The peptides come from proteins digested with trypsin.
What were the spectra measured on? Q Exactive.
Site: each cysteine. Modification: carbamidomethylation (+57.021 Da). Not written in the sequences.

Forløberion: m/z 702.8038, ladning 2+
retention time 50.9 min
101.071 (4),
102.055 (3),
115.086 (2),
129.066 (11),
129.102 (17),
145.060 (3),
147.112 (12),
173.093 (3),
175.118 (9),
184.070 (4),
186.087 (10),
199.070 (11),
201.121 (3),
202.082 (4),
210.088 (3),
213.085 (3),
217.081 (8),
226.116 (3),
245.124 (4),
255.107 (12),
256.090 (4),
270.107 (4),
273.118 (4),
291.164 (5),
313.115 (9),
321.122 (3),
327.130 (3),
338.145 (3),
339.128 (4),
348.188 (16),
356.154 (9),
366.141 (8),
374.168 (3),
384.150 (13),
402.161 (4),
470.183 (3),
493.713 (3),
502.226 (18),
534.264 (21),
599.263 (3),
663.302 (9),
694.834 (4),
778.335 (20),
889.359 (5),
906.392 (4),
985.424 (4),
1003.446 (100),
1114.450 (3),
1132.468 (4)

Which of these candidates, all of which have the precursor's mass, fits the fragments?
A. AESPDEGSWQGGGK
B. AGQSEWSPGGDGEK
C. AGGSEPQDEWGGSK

Candidate C. The matched b and y ions number 1 for A, 2 for B and 14 for C.

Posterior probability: 0.99
Peaks accounted for: {"101.071": "a2", "102.055": "immonium E", "129.066": "b2", "129.102": "y1-18", "145.060": "internal GS", "147.112": "y1", "184.070": "internal GGS-18", "186.087": "b3", "199.070": "internal SE-18", "202.082": "internal GGS", "217.081": "internal SE", "226.116": "internal PQ", "245.124": "a4", "255.107": "b4-18", "273.118": "b4", "291.164": "y3", "348.188": "y4", "374.168": "a5", "384.150": "b5-18", "402.161": "b5", "470.183": "internal EPQD", "493.713": "y9-17^2", "502.226": "y9^2", "534.264": "y5", "663.302": "y6", "778.335": "y7", "889.359": "y8-17", "906.392": "y8", "1003.446": "y9", "1114.450": "b11"}